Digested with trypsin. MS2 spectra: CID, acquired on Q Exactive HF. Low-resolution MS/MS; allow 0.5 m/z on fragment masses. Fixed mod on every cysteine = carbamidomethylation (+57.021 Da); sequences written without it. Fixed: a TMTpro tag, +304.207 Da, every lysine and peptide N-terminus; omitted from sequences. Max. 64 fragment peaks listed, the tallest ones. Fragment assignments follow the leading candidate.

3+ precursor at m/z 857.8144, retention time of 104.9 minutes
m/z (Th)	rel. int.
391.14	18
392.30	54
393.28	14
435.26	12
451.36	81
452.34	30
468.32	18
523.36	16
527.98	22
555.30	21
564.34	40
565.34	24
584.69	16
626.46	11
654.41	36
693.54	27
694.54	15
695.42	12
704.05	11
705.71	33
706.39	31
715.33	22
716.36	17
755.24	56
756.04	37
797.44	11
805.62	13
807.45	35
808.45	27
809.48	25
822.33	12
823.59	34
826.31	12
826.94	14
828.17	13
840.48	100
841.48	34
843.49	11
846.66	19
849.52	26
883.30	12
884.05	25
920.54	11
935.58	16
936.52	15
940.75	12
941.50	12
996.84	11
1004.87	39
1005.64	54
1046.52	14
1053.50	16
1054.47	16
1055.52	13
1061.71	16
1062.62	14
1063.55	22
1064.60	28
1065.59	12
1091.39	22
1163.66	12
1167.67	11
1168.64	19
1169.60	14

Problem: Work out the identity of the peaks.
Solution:
392.30  b1
393.28  b1 13C
451.36  y1
452.34  y1 13C
468.32  y5^2
564.34  y2
693.54  y3
694.54  y3 13C
705.71  b10^2
715.33  b4
755.24  b11^2
807.45  y4
935.58  y5
1004.87  b15^2
1046.52  y6-17
1054.47  b7
1055.52  b7 13C
1063.55  y6
1167.67  b8

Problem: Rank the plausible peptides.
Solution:
  SPPEPEIINQVQQNELK, 0.99

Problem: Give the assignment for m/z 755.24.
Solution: m/z 755.24 is b11^2: the first 11 residues (SPPEPEIINQV), charge 2+.